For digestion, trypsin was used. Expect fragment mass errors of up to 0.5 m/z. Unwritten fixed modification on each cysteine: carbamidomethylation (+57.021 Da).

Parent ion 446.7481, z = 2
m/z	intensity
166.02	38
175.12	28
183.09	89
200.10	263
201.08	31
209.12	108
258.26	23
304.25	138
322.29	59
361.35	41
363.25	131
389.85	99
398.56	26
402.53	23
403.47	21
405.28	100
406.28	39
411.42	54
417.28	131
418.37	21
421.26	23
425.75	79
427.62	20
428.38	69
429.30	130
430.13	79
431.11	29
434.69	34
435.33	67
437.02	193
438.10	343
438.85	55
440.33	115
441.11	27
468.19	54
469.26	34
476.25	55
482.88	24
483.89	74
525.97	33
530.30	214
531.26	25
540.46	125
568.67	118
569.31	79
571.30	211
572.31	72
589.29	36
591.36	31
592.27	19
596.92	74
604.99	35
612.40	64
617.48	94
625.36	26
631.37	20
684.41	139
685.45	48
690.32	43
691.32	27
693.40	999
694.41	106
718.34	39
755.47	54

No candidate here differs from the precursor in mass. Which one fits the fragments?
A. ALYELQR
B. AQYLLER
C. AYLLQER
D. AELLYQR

B: AQYLLER. b and y ions with a match: 3 for A, 11 for B, 5 for C and 5 for D.

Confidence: 99%
Labelled peaks: 175.12 [y1], 304.25 [y2], 417.28 [y3], 530.30 [y4], 693.40 [y5], 200.10 [b2], 363.25 [b3], 476.25 [b4], 589.29 [b5], 718.34 [b6], 183.09 [b2-NH3], 571.30 [b5-H2O], 438.10 [precursor-H2O^2+], 418.37 [y3 13C], 531.26 [y4 13C], 694.41 [y5 13C]